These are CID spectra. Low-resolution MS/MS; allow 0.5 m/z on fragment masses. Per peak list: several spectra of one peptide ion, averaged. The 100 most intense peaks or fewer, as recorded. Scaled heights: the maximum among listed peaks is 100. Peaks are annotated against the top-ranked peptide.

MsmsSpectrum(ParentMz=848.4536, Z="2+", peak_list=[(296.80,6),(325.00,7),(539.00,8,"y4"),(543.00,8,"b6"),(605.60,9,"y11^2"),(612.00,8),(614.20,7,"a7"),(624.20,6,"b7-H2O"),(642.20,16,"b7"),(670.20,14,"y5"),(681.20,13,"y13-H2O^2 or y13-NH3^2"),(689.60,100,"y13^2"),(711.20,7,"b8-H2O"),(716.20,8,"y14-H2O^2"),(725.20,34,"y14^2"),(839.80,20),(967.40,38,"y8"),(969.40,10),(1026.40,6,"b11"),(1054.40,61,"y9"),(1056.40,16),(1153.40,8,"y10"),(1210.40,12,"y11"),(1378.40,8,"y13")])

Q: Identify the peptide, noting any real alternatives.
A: VFAPAGVSPTVMNLHR
Estimated confidence: very strong, 99%

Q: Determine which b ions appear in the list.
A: b6, b7 and b11.

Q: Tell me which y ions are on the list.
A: y4, y5, y8, y9, y10, y11, y13 and y14.

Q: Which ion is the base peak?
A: The ion observed at m/z 689.60 is y13^2. It represents the last 13 residues (PAGVSPTVMNLHR), charge 2+.

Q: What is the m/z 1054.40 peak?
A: m/z 1054.40 is due to y9, that is, the last 9 residues (SPTVMNLHR), charge 1+.